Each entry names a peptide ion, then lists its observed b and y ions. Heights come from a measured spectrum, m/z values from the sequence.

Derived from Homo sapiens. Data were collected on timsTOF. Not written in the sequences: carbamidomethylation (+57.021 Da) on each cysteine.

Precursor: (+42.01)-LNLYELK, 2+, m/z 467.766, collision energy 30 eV
	260.1969: 46 <y_2>
	270.1448: 29 <b_2>
	383.2289: 44 <b_3>
	389.2395: 38 <y_3>
	552.3028: 100 <y_4>
	665.3868: 20 <y_5>
	779.4298: 51 <y_6>

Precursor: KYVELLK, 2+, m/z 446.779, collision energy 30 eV
	292.1656: 73 <b_2>
	373.2809: 36 <y_3>
	502.3235: 67 <y_4>
	520.2766: 35 <b_4>
	601.3920: 61 <y_5>
	633.3607: 26 <b_5>
	764.4553: 100 <y_6>

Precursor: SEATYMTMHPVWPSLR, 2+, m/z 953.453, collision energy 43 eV
	375.2350: 85 <y_3>
	472.2878: 26 <y_4>
	658.3671: 71 <y_5>
	854.4883: 100 <y_7>
	915.3586: 57 <b_8>
	991.5472: 47 <y_8>
	1052.4176: 59 <b_9>

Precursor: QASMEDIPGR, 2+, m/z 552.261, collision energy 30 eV
	200.1030: 35 <b_2>
	287.1350: 42 <b_3>
	329.1932: 39 <y_3>
	442.2773: 87 <y_4>
	547.2181: 42 <b_5>
	557.3042: 37 <y_5>
	662.2450: 38 <b_6>
	686.3468: 28 <y_6>
	817.3873: 28 <y_7>
	872.3818: 23 <b_8>
	904.4193: 100 <y_8>
	975.4564: 15 <y_9>

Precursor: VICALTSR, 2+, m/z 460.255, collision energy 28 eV
	262.1510: 82 <y_2>
	373.1904: 100 <b_3>
	476.2827: 61 <y_4>
	658.3593: 73 <b_6>
	820.4346: 67 <y_7>

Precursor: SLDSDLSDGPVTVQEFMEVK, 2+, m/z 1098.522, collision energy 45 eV
	316.1503: 85 <b_3>
	375.2238: 31 <y_3>
	403.1823: 86 <b_4>
	506.2643: 58 <y_4>
	631.2933: 64 <b_6>
	653.3327: 49 <y_5>
	718.3254: 100 <b_7>
	782.3753: 32 <y_6>
	833.3523: 58 <b_8>
	890.3738: 24 <b_9>
	910.4339: 59 <y_7>
	1009.5023: 74 <y_8>
	1086.4950: 33 <b_11>
	1110.5499: 47 <y_9>
	1187.5426: 17 <b_12>
	1286.6111: 31 <b_13>
	1306.6711: 33 <y_11>
	1363.6926: 22 <y_12>
	1543.7123: 53 <b_15>
	1690.7806: 26 <b_16>